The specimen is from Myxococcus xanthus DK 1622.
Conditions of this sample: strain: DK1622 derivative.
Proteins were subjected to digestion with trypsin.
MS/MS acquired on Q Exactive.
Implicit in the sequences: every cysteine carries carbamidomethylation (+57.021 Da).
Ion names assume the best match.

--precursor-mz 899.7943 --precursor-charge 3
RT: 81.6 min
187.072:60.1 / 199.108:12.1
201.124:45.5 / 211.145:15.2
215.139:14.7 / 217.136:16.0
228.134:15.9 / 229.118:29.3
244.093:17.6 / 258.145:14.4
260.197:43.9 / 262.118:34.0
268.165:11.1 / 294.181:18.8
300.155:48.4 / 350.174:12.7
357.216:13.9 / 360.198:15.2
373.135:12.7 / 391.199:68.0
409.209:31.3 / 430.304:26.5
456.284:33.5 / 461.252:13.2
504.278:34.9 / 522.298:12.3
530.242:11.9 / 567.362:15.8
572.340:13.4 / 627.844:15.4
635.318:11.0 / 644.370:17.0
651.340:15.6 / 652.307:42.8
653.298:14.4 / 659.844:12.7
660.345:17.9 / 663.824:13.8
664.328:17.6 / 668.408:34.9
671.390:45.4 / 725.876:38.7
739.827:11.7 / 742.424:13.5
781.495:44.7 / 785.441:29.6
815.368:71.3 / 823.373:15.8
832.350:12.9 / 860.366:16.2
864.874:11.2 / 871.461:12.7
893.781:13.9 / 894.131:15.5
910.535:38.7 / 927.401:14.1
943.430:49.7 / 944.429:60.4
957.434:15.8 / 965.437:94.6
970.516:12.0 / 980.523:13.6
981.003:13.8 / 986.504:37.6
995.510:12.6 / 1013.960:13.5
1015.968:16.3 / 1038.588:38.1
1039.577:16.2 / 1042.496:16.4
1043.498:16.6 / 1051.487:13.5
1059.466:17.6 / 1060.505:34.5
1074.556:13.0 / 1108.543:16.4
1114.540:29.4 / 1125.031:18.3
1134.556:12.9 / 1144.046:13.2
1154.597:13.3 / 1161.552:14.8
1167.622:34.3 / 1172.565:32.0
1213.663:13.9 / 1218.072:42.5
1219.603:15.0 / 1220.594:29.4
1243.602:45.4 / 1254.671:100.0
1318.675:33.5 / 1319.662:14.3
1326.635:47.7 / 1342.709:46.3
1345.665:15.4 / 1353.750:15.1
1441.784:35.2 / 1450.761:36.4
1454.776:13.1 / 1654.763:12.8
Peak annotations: y2 +LK 260.197; y4 +AV 430.304; y5 +H 567.362; y6 +T 668.408; y7 +L 781.495; y8 +E 910.535; y9 +Q 1038.588; y10 +E 1167.622; y11 +S 1254.671; y11^2 627.844; y12 +V 1353.750; y13 +T 1454.776; b2 +GE 187.072; b3 +G 244.093; b4 +E 373.135; b10 1059.466; b10^2 530.242; b11 +L 1172.565; b12 +A 1243.602; b21^2 1134.556; b23^2 +AV 1219.603; y21-17^2 1154.597; b13-18 1326.635; b13-18^2 663.824; b22-17^2 1161.552; precursor-18^3 893.781; precursor-17^3 894.131; b13-18^2 13C 664.328
Assignment: GEGEYATHTLLATVSEQELTHAVLK
Confidence in the match: 99%
Lower-ranked matches: none found
Formula: C118H189N31O41; Monoisotopic mass: 2696.3657 Da; Mass error: -1.7 ppm; Bond coverage: 16 of 24; Source protein: ABC-type uncharacterized transport system domain-containing protein (MXAN_4880, Q1D2T6); Location: 184-208
Likely interfering peptide: FNSVEEVRDTFGEAAVQYYEQGR, charge 3, m/z 898.75; its peaks: b2 262.118; y3 360.198; y5 652.307; y6 815.368; y7 943.430; y8 1042.496